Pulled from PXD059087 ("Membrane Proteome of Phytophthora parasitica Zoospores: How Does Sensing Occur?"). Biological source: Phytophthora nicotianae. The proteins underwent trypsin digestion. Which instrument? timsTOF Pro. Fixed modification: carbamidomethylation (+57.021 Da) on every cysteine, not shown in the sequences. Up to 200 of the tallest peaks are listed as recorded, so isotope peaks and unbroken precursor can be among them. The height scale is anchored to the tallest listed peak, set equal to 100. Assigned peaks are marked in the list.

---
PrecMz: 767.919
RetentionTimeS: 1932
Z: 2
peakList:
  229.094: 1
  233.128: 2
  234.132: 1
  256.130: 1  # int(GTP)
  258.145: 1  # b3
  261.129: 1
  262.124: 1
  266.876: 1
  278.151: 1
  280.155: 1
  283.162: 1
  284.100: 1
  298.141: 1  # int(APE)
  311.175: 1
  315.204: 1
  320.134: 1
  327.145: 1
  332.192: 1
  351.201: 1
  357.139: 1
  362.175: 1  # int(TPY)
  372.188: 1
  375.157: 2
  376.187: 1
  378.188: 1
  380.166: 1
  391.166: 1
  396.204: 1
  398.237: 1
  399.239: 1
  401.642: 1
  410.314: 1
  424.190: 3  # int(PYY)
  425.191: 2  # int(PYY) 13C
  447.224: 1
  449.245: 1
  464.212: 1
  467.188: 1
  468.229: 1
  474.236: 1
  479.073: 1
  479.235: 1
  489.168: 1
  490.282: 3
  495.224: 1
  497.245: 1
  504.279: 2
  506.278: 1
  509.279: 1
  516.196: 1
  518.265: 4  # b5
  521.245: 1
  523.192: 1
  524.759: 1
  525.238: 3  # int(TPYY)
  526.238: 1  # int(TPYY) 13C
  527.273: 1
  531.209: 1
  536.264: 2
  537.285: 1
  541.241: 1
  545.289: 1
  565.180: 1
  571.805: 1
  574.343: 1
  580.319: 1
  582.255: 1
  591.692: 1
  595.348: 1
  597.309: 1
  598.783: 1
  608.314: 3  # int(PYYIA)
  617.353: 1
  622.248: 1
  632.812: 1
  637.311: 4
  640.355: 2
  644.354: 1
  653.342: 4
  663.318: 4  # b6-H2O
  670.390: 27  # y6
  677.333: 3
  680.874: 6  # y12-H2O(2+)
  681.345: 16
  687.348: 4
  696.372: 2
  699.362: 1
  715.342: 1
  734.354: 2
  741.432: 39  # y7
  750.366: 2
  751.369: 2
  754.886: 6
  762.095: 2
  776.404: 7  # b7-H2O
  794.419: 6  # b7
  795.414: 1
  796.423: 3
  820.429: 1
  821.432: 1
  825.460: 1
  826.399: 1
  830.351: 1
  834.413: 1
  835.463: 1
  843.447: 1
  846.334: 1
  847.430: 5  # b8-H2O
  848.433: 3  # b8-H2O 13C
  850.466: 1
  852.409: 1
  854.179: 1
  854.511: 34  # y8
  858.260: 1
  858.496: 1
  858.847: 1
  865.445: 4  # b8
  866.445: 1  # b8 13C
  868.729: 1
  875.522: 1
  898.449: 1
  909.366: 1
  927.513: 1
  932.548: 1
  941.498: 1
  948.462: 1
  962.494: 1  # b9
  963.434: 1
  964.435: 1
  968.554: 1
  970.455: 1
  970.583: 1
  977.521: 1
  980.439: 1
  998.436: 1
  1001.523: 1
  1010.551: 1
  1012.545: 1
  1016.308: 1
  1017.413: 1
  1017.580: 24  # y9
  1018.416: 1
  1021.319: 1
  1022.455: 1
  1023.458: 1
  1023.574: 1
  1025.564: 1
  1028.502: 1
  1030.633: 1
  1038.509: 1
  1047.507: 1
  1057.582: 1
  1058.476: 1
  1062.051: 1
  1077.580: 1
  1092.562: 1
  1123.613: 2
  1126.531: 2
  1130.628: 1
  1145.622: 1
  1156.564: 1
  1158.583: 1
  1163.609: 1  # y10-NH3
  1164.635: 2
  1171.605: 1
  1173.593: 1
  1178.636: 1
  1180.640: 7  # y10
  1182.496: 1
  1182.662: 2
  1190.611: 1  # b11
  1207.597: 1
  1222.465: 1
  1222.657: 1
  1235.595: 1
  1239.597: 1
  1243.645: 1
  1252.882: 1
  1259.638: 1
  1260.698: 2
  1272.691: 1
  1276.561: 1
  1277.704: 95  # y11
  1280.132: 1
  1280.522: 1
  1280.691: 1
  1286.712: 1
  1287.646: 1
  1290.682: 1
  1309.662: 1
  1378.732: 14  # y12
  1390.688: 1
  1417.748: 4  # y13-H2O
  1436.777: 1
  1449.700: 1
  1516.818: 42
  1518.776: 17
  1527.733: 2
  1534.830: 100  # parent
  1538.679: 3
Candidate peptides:
  VGTPYYIAPEVLGR - near certain
PTMs: none | Formula: C72H111N17O20 | Theoretical neutral mass: 1533.8191 Da | Share of listed intensity explained: 64% | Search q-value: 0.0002 | Observed mass: 1533.823 Da